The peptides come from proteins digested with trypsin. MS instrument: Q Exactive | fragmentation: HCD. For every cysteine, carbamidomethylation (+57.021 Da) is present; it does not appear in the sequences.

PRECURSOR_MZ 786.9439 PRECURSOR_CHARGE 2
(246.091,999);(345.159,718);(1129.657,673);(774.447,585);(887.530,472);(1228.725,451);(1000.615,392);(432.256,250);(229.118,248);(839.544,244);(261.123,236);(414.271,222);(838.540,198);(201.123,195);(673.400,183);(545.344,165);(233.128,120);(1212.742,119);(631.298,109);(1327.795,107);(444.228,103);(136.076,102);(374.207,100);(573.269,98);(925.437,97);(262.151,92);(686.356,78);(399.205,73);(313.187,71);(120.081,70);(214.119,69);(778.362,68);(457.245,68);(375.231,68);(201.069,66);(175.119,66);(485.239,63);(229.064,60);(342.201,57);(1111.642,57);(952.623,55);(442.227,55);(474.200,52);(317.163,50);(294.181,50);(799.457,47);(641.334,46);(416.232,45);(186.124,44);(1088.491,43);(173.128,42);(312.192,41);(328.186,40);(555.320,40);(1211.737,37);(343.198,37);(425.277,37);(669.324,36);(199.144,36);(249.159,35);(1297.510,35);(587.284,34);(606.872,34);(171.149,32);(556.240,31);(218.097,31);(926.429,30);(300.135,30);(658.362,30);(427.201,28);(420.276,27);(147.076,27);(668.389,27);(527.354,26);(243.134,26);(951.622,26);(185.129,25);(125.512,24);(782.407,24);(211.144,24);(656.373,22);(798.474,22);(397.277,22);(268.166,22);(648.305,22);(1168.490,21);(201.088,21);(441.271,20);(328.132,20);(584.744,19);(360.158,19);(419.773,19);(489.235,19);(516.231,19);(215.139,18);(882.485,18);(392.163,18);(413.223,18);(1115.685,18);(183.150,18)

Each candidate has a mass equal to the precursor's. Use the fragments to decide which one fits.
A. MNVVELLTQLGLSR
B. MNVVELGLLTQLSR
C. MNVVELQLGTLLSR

A: MNVVELLTQLGLSR. Totals of matched b and y ions: 17 for A, 13 for B and 13 for C.

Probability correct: 0.99
Interpreted peaks:
  175.119 y(1)+
  262.151 y(2)+
  375.231 y(3)+
  432.256 y(4)+
  545.344 y(5)+
  673.400 y(6)+
  774.447 y(7)+
  887.530 y(8)+
  1000.615 y(9)+
  1129.657 y(10)+
  1228.725 y(11)+
  1327.795 y(12)+
  246.091 b(2)+
  345.159 b(3)+
  444.228 b(4)+
  573.269 b(5)+
  686.356 b(6)+
  656.373 y(6)-NH3+
  1111.642 y(10)-H2O+
  229.064 b(2)-NH3+
  328.132 b(3)-NH3+
  427.201 b(4)-NH3+
  556.240 b(5)-NH3+
  669.324 b(6)-NH3+
  782.407 b(7)-NH3+
  218.097 a(2)+
  317.163 a(3)+
  416.232 a(4)+
  658.362 a(6)+
  171.149 VV-CO internal
  173.128 LS-CO internal
  186.124 NV-CO internal
  199.144 VV internal
  201.123 LS internal
  214.119 NV internal
  215.139 LT internal
  229.118 VE internal
  243.134 EL internal
  313.187 NVV internal
  328.186 VVE internal
  342.201 VEL internal
  343.198 LTQ internal
  441.271 VVEL internal
  442.227 NVVE internal